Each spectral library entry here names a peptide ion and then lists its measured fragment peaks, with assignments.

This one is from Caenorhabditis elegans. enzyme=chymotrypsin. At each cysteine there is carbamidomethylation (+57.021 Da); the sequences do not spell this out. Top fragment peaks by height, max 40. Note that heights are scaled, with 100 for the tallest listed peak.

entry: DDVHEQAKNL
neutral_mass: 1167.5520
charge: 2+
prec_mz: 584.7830
ms2:
  110.071: 34  # imm(H)
  129.102: 100
  136.076: 13
  159.076: 13
  182.081: 24
  183.149: 16
  187.108: 14
  200.139: 27
  211.144: 16
  212.092: 23
  226.155: 41
  228.135: 14  # y(2)-18
  229.118: 37  # y(2)-17
  231.061: 25  # b(2)
  237.135: 24
  244.166: 23
  246.145: 35  # y(2)
  267.109: 14
  293.113: 15
  325.224: 17
  339.240: 29
  374.240: 31  # y(3)
  377.157: 13
  438.308: 47
  439.195: 14  # a(4)
  466.206: 19  # internal HEQA
  467.190: 40  # b(4)
  471.294: 47
  553.273: 14
  565.274: 13
  594.300: 14
  596.233: 51  # b(5)
  613.259: 14
  690.334: 16
  708.345: 21
  724.292: 57  # b(6)
  795.328: 59  # b(7)
  839.439: 29  # y(7)
  923.426: 17  # b(8)
  1037.467: 15  # b(9)
Certainty: 0.99

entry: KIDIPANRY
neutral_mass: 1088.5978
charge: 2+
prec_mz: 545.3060
ms2:
  110.071: 5
  129.102: 59
  136.075: 6  # imm(Y)
  143.117: 3
  159.076: 4
  173.128: 10
  182.081: 4  # y(1)
  197.164: 19
  199.107: 3
  199.143: 3
  201.123: 7
  214.191: 6  # a(2)
  216.097: 4
  223.155: 3
  240.134: 4
  242.186: 5  # b(2)
  251.150: 6
  258.145: 4
  285.135: 3
  299.208: 4
  315.166: 3
  329.182: 5
  339.202: 5  # b(3)-18
  357.213: 13  # b(3)
  414.235: 3
  422.215: 5
  442.302: 16  # a(4)
  457.252: 10
  470.297: 6  # b(4)
  517.255: 4
  523.262: 3  # y(4)
  570.335: 7
  603.290: 13  # y(5)-17
  620.315: 100  # y(5)
  685.362: 9
  733.399: 50  # y(6)
  798.449: 4
  831.399: 3  # y(7)-17
  848.426: 63  # y(7)
  961.511: 25  # y(8)
Certainty: 0.99

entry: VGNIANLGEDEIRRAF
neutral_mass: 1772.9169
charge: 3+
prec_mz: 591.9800
ms2:
  147.899: 10
  147.912: 12
  147.932: 6
  157.097: 6  # b(2)
  166.087: 5  # y(1)
  172.072: 5  # internal GN
  185.165: 5
  188.071: 14
  200.139: 10  # internal NI-28
  215.103: 8
  228.135: 5  # internal NI
  271.140: 27  # b(3)
  279.171: 8
  285.156: 5  # internal GNI
  314.171: 40
  328.186: 6
  356.229: 10
  396.231: 10  # y(6)^2
  455.189: 6
  651.826: 9  # y(11)-17^2
  695.929: 4
  757.398: 6
  764.902: 5
  771.415: 5
  774.427: 5  # y(6)-17
  843.418: 4
  906.481: 6  # y(7)
  926.115: 4
  1027.883: 4
  1075.517: 11  # y(9)-17
  1092.545: 17  # y(9)
  1205.623: 7  # y(10)
  1243.645: 10
  1319.674: 31  # y(11)
  1390.712: 100  # y(12)
  1503.796: 21  # y(13)
  1612.872: 8
  1617.836: 10  # y(14)
  1657.835: 9  # y(15)-17
  1674.861: 45  # y(15)
Certainty: 0.99

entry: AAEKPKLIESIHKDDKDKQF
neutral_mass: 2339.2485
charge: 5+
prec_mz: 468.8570
ms2:
  166.087: 36  # y(1)
  173.092: 36  # internal AE-28
  199.181: 22
  201.088: 18  # internal AE
  222.124: 19
  226.119: 22
  226.156: 100  # internal KP
  240.135: 75  # b(5)-18^2
  244.130: 25  # a(3)
  266.162: 24  # internal HK
  276.135: 38  # y(2)-18
  294.146: 21  # y(2)
  339.240: 33  # internal PKL
  487.253: 21  # internal KDDK
  537.269: 20  # y(4)
  578.368: 32
  602.280: 21
  649.405: 19
  665.364: 28  # y(5)
  667.417: 30
  780.392: 47  # y(6)
  867.433: 21
  895.418: 30  # y(7)
  977.485: 21
  995.493: 27
  1023.513: 40  # y(8)
  1046.638: 18
  1306.643: 26
  1324.655: 24
  1360.690: 37  # y(11)
  1419.703: 18
  1471.721: 20  # y(12)-18
  1489.731: 47  # y(12)
  1550.830: 18
  1602.818: 32  # y(13)
  1647.899: 20
  1715.890: 43  # y(14)
  1757.963: 19
  1775.978: 23
  1941.051: 33  # y(16)
Certainty: 0.99

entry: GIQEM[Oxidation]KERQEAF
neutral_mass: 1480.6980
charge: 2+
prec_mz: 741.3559
ms2:
  129.102: 13
  143.118: 97  # a(2)
  166.086: 24  # y(1)
  171.113: 40  # b(2)
  230.114: 13  # internal QE-28
  237.124: 14  # y(2)
  240.098: 13  # internal QE-18
  258.109: 35  # internal QE
  299.172: 41  # b(3)
  428.215: 17  # b(4)
  650.327: 55  # y(5)
  754.387: 12
  779.370: 62  # y(6)
  825.423: 13
  907.464: 69  # y(7)
  954.465: 17
  988.491: 13  # b(8)
  990.501: 93  # y(8)-64
  1011.488: 13
  1052.551: 12  # b(9)-64
  1054.501: 30  # y(8)
  1064.514: 18
  1082.524: 17
  1101.533: 18
  1116.550: 12  # b(9)
  1119.545: 100  # y(9)-64
  1153.598: 13
  1181.594: 25  # b(10)-64
  1183.543: 32  # y(9)
  1211.581: 12
  1217.597: 15  # a(10)
  1224.635: 12
  1229.594: 56
  1230.579: 25
  1245.594: 18  # b(10)
  1247.605: 40  # y(10)-64
  1252.631: 19  # b(11)-64
  1293.593: 25  # y(10)-18
  1311.602: 20  # y(10)
  1417.710: 70
Certainty: 0.99